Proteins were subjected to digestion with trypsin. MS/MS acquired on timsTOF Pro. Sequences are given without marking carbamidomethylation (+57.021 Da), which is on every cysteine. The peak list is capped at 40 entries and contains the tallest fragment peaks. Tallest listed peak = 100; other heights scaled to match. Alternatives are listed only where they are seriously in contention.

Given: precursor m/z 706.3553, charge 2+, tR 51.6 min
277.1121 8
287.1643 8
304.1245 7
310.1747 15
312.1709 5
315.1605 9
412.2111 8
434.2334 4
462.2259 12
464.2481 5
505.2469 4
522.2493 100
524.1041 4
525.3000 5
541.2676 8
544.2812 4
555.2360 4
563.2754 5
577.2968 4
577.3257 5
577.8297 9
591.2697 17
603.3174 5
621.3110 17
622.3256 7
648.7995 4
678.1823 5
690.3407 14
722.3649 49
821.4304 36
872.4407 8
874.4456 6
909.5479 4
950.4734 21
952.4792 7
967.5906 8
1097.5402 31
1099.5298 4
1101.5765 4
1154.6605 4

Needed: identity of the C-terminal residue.
Lysine, written K.

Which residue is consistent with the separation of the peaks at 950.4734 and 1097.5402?
They sit 147.0668 apart, and that matches phenylalanine (F) (residue mass 147.0684).

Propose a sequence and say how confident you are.
SGGLFEVTVPDYK
Reliability: almost certain

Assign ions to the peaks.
{"310.1747": "y2", "315.1605": "b4", "434.2334": "a5", "462.2259": "b5", "522.2493": "y4", "563.2754": "a6", "591.2697": "b6", "621.3110": "y5", "690.3407": "b7", "722.3649": "y6", "821.4304": "y7", "872.4407": "b9-H2O", "950.4734": "y8", "1097.5402": "y9"}

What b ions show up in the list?
b4, b5, b6 and b7.